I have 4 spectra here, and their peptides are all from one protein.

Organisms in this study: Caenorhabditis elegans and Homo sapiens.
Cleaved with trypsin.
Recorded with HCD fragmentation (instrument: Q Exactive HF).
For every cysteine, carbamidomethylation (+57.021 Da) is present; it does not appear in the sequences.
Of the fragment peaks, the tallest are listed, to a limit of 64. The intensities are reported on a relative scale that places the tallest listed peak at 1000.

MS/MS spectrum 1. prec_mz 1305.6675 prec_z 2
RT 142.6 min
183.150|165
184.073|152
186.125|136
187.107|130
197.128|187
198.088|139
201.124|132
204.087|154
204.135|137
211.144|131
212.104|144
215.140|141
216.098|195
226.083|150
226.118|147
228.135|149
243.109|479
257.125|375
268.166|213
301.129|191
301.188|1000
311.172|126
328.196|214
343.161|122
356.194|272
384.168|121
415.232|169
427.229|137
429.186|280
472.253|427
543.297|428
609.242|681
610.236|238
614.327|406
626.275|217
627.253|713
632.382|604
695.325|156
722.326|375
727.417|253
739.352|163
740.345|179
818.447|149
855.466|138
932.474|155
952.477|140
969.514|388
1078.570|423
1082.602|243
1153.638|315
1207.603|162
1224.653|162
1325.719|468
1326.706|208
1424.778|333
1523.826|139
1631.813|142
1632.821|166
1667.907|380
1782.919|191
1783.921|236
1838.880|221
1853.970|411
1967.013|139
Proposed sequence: QNWNTIADGSVVTAAINQLAAGNPGK
Chance of being right: 99%
Annotated peaks: 204.135 = y2, 301.188 = y3, 415.232 = y4, 472.253 = y5, 543.297 = y6, 614.327 = y7, 727.417 = y8, 855.466 = y9, 969.514 = y10, 1082.602 = y11, 1153.638 = y12, 1224.653 = y13, 1325.719 = y14, 1424.778 = y15, 1667.907 = y18, 1782.919 = y19, 1853.970 = y20, 243.109 = b2, 429.186 = b3, 186.125 = y2-H2O, 187.107 = y2-NH3, 952.477 = y10-NH3, 226.083 = b2-NH3, 626.275 = b5-H2O, 627.253 = b5-NH3, 739.352 = b6-H2O, 740.345 = b6-NH3, 197.128 = int TI-H2O, 198.088 = int NT-H2O, 201.124 = int VT, 212.104 = int NP, 215.140 = int TI, 216.098 = int NT, 228.135 = int IN, 301.129 = int NW, 356.194 = int INQ, 427.229 = int AINQ, 1783.921 = y19+i

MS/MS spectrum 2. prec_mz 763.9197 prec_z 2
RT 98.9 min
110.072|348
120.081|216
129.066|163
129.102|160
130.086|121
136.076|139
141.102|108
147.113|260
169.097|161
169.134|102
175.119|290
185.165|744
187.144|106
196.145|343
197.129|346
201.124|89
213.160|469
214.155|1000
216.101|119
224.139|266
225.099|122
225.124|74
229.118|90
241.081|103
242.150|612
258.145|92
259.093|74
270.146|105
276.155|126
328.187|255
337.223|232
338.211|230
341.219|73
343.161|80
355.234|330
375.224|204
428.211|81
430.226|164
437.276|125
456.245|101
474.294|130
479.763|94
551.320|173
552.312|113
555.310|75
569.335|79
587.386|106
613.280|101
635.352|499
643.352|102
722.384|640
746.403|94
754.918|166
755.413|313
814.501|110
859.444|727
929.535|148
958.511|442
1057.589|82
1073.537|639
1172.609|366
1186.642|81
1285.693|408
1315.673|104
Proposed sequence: QILVDVHSPSIYR
Chance of being right: 99%
Annotated peaks: 175.119 = y1, 635.352 = y5, 722.384 = y6, 859.444 = y7, 430.226 = y7^2, 958.511 = y8, 479.763 = y8^2, 1073.537 = y9, 1172.609 = y10, 1285.693 = y11, 643.352 = y11^2, 242.150 = b2, 355.234 = b3, 569.335 = b5, 224.139 = b2-H2O, 225.124 = b2-NH3, 337.223 = b3-H2O, 338.211 = b3-NH3, 437.276 = b4-NH3, 551.320 = b5-H2O, 214.155 = a2, 754.918 = prec-H2O^2, 755.413 = prec-NH3^2, 185.165 = int LV-CO, 201.124 = int SI, 213.160 = int LV, 225.099 = int HS, 328.187 = int LVD, 110.072 = Imm-H, 136.076 = Imm-Y

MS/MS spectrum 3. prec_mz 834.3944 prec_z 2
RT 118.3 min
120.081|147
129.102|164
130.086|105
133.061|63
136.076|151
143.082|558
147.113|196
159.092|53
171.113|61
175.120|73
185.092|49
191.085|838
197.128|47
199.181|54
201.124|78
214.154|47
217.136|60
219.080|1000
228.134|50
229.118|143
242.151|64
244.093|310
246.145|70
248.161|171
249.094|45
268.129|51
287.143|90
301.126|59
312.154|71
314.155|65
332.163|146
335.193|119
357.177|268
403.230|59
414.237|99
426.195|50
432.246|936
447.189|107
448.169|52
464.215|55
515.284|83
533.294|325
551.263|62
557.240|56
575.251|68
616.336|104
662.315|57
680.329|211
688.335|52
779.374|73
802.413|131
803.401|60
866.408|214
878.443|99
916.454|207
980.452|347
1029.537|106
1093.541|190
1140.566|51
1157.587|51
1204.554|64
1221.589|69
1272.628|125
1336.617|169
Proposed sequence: SMIDQLNWM(+15.99)TPSTK
Chance of being right: 99%
Annotated peaks: 147.113 = y1, 248.161 = y2, 335.193 = y3, 432.246 = y4, 533.294 = y5, 680.329 = y6, 866.408 = y7, 980.452 = y8, 1093.541 = y9, 1221.589 = y10, 1336.617 = y11, 219.080 = b2, 332.163 = b3, 447.189 = b4, 575.251 = b5, 688.335 = b6, 129.102 = y1-H2O, 130.086 = y1-NH3, 414.237 = y4-H2O, 515.284 = y5-H2O, 662.315 = y6-H2O, 802.413 = y7-CH4SO, 916.454 = y8-CH4SO, 1029.537 = y9-CH4SO, 1272.628 = y11-CH4SO, 314.155 = b3-H2O, 557.240 = b5-H2O, 191.085 = a2, 185.092 = int PS, 201.124 = int ID-CO, 214.154 = int QL-CO, 228.134 = int LN, 229.118 = int ID, 242.151 = int QL, 244.093 = int DQ, 357.177 = int IDQ, 159.092 = Imm-W

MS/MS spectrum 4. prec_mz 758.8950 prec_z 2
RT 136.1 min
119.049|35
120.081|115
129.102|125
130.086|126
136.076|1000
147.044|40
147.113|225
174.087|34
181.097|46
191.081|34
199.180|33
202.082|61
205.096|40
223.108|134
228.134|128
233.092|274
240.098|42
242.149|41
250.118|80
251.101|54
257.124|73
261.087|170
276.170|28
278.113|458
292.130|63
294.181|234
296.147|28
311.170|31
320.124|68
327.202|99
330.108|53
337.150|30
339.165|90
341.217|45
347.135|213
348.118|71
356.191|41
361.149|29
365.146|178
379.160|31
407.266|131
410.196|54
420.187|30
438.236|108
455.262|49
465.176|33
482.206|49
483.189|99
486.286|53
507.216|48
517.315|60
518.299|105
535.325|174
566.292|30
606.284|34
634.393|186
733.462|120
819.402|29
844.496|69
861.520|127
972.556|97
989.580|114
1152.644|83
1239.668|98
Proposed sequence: YNSYQQVVQLFK
Chance of being right: 99%
Annotated peaks: 147.113 = y1, 294.181 = y2, 407.266 = y3, 535.325 = y4, 634.393 = y5, 733.462 = y6, 861.520 = y7, 989.580 = y8, 1152.644 = y9, 1239.668 = y10, 278.113 = b2, 365.146 = b3, 129.102 = y1-H2O, 130.086 = y1-NH3, 276.170 = y2-H2O, 517.315 = y4-H2O, 518.299 = y4-NH3, 844.496 = y7-NH3, 972.556 = y8-NH3, 261.087 = b2-NH3, 347.135 = b3-H2O, 348.118 = b3-NH3, 250.118 = a2, 337.150 = a3, 174.087 = int NS-CO, 202.082 = int NS, 223.108 = int SY-CO, 228.134 = int QV, 233.092 = int SY-H2O, 242.149 = int QL, 251.101 = int SY, 257.124 = int QQ, 292.130 = int YQ, 327.202 = int QVV, 341.217 = int VQL, 356.191 = int QQV, 361.149 = int SYQ-H2O, 379.160 = int SYQ, 420.187 = int YQQ, 455.262 = int QQVV, 507.216 = int SYQQ, 120.081 = Imm-F, 136.076 = Imm-Y

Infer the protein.
Peptidase_M13_N domain-containing protein (nep-17, O45569, Caenorhabditis elegans).